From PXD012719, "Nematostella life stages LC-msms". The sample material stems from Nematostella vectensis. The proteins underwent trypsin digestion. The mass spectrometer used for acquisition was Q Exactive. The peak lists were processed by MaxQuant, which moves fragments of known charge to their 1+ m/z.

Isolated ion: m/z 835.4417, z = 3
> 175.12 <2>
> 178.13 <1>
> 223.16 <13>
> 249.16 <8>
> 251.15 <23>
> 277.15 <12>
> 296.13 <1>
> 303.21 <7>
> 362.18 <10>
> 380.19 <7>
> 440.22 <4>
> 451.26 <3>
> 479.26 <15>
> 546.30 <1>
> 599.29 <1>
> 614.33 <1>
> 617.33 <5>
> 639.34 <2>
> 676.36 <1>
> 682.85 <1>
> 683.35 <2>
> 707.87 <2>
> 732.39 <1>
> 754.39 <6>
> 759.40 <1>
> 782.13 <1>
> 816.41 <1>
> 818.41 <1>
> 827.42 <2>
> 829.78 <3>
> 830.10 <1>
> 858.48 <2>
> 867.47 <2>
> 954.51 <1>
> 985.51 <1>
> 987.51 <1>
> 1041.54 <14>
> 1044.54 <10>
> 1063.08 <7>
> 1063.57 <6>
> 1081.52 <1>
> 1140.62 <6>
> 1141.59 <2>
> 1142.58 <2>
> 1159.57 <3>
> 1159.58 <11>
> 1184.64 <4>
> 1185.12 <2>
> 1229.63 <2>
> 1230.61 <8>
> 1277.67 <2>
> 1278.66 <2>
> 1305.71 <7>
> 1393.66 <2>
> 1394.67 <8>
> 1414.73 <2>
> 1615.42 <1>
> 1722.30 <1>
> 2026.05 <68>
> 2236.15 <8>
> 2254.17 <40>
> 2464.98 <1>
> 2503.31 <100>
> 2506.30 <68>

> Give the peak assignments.
y20 at 2026.05 | y22 at 2254.17 | b2 at 251.15 | b4 at 479.26 | y10 at 1041.54 | a2 at 223.16 | b3-18 at 362.18 | y22-18 at 2236.15 | b3 at 380.19 | y21^2 at 1063.08 | y11 at 1140.62 | y7 at 754.39 | y6 at 617.33 | p-17^3 at 829.78 | a4 at 451.26 | y12 at 1277.67 | y13 at 1414.73 | y1 at 175.12 | y12^2 at 639.34 | y13^2 at 707.87 | y8 at 867.47 | y9 at 954.51 | b12^2 at 614.33 | b13^2 at 682.85 | b14^2 at 732.39

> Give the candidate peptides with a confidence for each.
HLEVPSGGISLHHVSSIHGSAINR 0.99

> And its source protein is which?
Phytanoyl-CoA dioxygenase (NEMVEDRAFT_v1g238707, A7RJA0), residues 239 to 262.